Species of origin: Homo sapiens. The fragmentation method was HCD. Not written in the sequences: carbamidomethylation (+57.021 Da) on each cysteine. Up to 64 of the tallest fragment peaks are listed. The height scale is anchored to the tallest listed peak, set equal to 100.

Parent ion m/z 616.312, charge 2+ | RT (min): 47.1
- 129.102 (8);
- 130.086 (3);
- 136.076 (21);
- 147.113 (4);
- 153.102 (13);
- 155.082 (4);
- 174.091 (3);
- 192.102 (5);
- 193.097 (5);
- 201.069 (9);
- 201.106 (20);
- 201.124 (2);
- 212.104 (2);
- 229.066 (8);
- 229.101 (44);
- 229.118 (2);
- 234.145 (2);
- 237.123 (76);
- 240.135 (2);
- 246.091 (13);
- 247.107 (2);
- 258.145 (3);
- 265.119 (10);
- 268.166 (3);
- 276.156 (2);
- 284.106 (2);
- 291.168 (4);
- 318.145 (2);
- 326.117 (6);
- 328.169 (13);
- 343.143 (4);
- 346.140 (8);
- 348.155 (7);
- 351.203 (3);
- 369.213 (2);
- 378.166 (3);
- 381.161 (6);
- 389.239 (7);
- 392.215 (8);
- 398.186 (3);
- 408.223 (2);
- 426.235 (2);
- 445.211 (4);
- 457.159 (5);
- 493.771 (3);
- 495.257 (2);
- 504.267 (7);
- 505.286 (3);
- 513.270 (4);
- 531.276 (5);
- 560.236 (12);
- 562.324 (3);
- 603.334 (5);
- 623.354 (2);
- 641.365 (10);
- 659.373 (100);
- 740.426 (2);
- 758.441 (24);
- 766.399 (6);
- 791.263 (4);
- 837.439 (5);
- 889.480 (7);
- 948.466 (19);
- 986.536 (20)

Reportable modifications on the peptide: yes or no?
None to report.

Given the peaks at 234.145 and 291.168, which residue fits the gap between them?
The spacing of 57.023 matches glycine (G), whose residue mass is 57.021.

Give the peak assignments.
147.11	y1 +K
234.15	y2 +S
291.17	y3 +G
392.22	y4 +T
562.32	y6 +GL
659.37	y7 +P
758.44	y8 +V
889.48	y9 +M
986.54	y10 +P
493.77	y10++
246.09	b2 +MN
343.14	b3 +P
129.10	y1-H2O
130.09	y1-NH3
641.37	y7-H2O
740.43	y8-H2O
229.07	b2-NH3
326.12	b3-NH3
457.16	b4-NH3
268.17	internal PGL
328.17	internal PMV
369.21	internal PGLT
426.24	internal PGLTG
513.27	internal PGLTGS

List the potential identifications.
  MNPMVPGLTGSK: 0.99